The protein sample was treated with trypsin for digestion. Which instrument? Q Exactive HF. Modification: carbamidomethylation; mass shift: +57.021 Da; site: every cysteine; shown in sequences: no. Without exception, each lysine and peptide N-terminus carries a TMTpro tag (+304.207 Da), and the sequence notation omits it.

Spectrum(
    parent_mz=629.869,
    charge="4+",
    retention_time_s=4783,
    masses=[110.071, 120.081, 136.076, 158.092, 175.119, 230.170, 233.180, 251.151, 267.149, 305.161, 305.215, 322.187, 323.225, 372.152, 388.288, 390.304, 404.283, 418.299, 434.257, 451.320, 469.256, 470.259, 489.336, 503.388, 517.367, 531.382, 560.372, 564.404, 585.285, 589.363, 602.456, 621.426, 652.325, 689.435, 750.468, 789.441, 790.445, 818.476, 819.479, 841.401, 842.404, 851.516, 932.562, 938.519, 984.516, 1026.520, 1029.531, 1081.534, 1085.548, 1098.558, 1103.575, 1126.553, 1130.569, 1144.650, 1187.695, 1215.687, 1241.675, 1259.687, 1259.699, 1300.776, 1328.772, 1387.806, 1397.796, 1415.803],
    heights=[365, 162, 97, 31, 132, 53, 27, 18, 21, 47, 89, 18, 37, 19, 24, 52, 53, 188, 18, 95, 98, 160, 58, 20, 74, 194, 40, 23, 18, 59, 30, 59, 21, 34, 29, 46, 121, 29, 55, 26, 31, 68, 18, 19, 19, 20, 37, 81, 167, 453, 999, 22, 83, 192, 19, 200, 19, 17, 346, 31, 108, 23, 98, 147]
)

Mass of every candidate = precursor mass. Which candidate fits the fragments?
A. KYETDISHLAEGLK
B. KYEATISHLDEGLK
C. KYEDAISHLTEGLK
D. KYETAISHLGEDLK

The answer is C.

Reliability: 0.99
Assigned peaks:
Imm-H	110.071
Imm-Y	136.076
whole tag	305.215
y1	451.320
y2	564.404
y3	621.426
y4	750.468
y5	851.516
b4	1144.650
a5	1187.695
b5	1215.687
a6	1300.776
b6	1328.772
a7	1387.806
b7-H2O	1397.796
b7	1415.803